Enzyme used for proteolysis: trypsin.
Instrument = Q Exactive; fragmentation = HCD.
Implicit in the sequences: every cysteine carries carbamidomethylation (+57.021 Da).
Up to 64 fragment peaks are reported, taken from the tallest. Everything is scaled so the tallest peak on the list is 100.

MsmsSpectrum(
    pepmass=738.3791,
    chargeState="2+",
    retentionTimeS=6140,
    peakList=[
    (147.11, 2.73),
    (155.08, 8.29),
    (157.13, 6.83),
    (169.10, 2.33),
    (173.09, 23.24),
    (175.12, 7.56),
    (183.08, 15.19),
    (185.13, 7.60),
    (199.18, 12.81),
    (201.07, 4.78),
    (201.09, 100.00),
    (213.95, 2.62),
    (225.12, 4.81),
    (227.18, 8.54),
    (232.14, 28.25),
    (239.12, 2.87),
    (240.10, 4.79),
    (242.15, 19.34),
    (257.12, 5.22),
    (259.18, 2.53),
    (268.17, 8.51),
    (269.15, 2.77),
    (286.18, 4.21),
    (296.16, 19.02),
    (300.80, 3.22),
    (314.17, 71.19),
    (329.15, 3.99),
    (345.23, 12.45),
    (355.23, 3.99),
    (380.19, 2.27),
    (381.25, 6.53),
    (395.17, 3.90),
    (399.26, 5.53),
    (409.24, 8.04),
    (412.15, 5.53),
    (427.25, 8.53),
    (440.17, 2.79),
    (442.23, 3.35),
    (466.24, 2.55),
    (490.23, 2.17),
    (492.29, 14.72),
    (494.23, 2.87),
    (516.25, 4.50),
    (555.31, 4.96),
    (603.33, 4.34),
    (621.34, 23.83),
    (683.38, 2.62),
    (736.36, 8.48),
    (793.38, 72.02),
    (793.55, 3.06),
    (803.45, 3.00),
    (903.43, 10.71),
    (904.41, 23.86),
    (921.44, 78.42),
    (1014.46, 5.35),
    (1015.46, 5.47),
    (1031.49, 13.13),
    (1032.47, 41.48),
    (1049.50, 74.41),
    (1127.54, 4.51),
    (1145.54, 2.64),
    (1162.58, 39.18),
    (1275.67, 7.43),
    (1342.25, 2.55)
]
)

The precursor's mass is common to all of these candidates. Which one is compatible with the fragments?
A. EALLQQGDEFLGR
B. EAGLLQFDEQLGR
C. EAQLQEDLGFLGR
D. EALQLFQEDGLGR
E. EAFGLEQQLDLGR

A
Number of matched b and y ions: 16 for A, 5 for B, 8 for C, 10 for D and 6 for E.

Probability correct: 0.99
Labelled peaks:
157.13	int(AL-CO)
173.09	a2
175.12	y1
183.08	b2-H2O
185.13	int(AL)
199.18	int(LL-CO)
201.09	b2
227.18	int(LL)
232.14	y2
242.15	int(LQ)
257.12	int(QQ)
286.18	a3
296.16	b3-H2O
314.17	b3
345.23	y3
355.23	int(LLQ)
399.26	a4
409.24	b4-H2O
427.25	b4
492.29	y4
516.25	y9-H2O(2+)
555.31	b5
621.34	y5
683.38	b6
736.36	y6
793.38	y7
903.43	y8-H2O
904.41	y8-NH3
921.44	y8
1031.49	y9-H2O
1032.47	y9-NH3
1049.50	y9
1162.58	y10
1275.67	y11